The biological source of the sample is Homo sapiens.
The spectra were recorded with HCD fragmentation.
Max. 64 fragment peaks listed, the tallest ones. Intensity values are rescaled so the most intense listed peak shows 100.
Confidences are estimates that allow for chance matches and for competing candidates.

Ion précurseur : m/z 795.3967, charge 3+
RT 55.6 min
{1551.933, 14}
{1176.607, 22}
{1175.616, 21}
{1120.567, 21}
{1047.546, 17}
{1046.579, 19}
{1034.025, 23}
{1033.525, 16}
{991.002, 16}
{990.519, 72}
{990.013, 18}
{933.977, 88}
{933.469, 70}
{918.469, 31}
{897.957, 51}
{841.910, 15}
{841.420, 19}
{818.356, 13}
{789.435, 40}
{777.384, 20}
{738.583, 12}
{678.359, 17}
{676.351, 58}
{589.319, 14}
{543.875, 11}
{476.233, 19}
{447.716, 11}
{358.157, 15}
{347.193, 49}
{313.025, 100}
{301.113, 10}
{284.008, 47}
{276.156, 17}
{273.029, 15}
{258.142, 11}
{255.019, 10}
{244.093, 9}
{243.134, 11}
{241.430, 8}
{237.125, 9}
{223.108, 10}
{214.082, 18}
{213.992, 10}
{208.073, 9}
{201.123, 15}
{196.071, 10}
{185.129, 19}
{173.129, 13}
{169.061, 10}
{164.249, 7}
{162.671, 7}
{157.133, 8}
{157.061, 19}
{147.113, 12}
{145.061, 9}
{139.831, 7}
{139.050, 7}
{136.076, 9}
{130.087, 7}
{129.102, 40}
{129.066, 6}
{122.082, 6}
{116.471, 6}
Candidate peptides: {"GSSSSLALEDYVEKELSLEAEK": "very high"}
Modifications: none
Chemical formula: C102H166N24O41
Share of listed intensity explained: 57%
From protein: Uncharacterized protein C3orf20 (C3orf20, Q8ND61)
Protein positions: 856-877
Species: Homo sapiens
Neutral mass: 2383.168 Da
Residues whose order the peaks leave open: G1-S2, E9-V12
Matched peaks: 933.977 y16++ isotope, 933.469 y16++, 676.351 y6, 897.957 y15++, 347.193 y3, 789.435 y7, 129.102 y1-H2O, 918.469 y8, 1034.025 y18++ isotope, 1120.567 y20++, 1175.616 y10, 841.420 y14++, 476.233 y4, 1046.579 y9, 185.129 LA internal, 214.082 b3-H2O, 990.013 y17++, 276.156 y2, 1033.525 y18++, 201.123 SL internal, 589.319 y5, 173.129 SL-CO internal, 147.113 y1, 243.134 LE internal, 258.142 y2-H2O, 301.113 b4-H2O, 136.076 Imm-Y, 145.061 b2, 157.133 LA-CO internal, 130.087 y1-NH3